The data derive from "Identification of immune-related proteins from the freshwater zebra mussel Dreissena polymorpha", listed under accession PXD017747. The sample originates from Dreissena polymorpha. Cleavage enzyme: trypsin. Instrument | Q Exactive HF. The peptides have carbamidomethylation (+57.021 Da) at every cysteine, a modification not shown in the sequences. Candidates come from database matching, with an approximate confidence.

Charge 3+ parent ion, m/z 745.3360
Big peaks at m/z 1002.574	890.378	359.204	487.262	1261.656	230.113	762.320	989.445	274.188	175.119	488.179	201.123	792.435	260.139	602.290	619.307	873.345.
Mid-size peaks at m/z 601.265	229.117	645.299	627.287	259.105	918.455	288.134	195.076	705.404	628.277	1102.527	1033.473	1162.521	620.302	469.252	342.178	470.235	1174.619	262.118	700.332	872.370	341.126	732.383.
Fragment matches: 175.119: y1, 259.105: internal-SGN, 260.139: a2, 288.134: b2, 342.178: y3-17, 359.204: y3, 469.252: y4-18, 470.235: y4-17, 487.262: y4, 488.179: internal-PTCE, 601.265: internal-PTCEL, 602.290: y5, 627.287: b6-18, 628.277: b6-17, 645.299: b6, 700.332: internal-PTCELV, 762.320: y6, 872.370: y7-18, 873.345: y7-17, 890.378: y7, 989.445: y8, 1102.527: y9
Possible peptides:
#1 TWSGNVPTCELVQCDQPSR (near certain)
PTMs: only the fixed ones; Chemical formula: C92H144N28O33S2; Monoisotopic mass: 2232.9892 Da; Error: -1.4 ppm; Share of listed intensity explained: 56%; Protein: Sushi, von Willebrand factor type A, EGF and pentraxin domain-containing protein 1 (DPMN_082738, A0A9D3Y9T2); Residues: 2309-2327; Organism: Dreissena polymorpha; Order not fixed by the main ion series: T1-W2, S3-V6, P7-E10, P17-S18